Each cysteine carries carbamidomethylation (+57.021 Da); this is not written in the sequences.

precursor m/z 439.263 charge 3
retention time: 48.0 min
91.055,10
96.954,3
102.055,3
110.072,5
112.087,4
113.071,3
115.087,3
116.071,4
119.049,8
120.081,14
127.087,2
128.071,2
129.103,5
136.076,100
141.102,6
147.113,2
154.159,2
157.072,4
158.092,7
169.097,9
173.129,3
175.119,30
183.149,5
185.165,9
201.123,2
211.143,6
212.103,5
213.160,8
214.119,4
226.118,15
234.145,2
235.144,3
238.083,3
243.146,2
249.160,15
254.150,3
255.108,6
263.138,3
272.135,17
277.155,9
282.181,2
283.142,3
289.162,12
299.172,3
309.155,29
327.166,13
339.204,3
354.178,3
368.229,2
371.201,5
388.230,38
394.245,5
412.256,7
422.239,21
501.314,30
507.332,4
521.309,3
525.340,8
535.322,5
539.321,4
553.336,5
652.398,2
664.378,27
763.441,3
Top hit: LPAGTIVYLVNR (99%)
PTMs: none; Elemental formula: C61H102N16O16; Theoretical neutral mass: 1314.7660 Da; Matched intensity: 73%; Bonds covered: 9 of 11; Precursor neutral mass: 1314.767 Da
Peak assignments:
imm. R-NH3	112.087
imm. Y	136.076
internal PA-CO	141.102
y1-NH3	158.092
internal PA	169.097
y1	175.119
a2	183.149
internal IV-CO	185.165
b2	211.143
internal IV	213.160
internal VN	214.119
internal PAG	226.118
internal VY-CO	235.144
internal YL-CO	249.160
internal VY	263.138
y2-NH3	272.135
internal YL	277.155
b3	282.181
y2	289.162
internal PAGT	327.166
b4	339.204
y3-NH3	371.201
y3	388.230
b5-H2O	422.239
y4	501.314
a6	525.340
b6-H2O	535.322
internal PAGTIV	539.321
b6	553.336
b7	652.398
y5	664.378
y6	763.441

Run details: Peptides were produced with trypsin as the protease. The method of fragmentation was HCD.